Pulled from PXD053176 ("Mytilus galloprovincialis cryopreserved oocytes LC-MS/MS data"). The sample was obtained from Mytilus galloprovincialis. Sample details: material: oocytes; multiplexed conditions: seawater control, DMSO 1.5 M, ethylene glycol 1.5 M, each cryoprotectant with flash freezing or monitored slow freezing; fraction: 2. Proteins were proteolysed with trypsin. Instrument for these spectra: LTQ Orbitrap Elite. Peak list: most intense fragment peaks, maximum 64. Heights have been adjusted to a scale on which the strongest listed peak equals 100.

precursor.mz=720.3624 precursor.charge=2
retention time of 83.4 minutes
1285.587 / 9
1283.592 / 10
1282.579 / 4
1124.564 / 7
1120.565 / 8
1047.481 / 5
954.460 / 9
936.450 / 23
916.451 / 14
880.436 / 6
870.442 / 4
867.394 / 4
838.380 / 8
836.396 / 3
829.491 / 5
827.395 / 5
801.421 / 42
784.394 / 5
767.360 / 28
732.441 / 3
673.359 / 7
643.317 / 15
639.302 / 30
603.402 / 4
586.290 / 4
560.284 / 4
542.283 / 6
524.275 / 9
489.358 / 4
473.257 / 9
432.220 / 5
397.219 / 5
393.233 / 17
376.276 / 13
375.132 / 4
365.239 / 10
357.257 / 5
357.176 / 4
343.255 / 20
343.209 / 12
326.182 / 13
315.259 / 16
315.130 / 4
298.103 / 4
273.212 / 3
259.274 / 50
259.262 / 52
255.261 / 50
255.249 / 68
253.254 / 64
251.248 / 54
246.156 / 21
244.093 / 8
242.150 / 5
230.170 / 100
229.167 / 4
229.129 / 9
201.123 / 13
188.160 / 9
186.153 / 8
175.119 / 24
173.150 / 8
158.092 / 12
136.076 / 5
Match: (+229.16)-YMN(+0.98)QLQGEAR
Conf.: very high, 99%
Chemical formula: C58[13C]4H99N16[15N]O20S
Calculated mass: 1438.7078 Da
Precursor error: +1.7 ppm
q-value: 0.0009
Taxon: Mytilus galloprovincialis
Annotation: 136.08 (Imm-Y), 158.09 (y(1)-17), 175.12 (y(1)), 229.13 (y(2)-17), 230.17 (tag ion), 246.16 (y(2)), 315.13 (internal-QGE), 357.18 (internal-N(+0.98)QL), 365.24 (a(1)), 375.13 (internal-MN(+0.98)Q), 393.23 (b(1)), 432.22 (y(4)), 524.28 (b(2)), 560.28 (y(5)), 639.30 (b(3)), 673.36 (y(6)), 767.36 (b(4)), 784.39 (y(7)-17), 801.42 (y(7)), 880.44 (b(5)), 916.45 (y(8)), 1047.48 (y(9))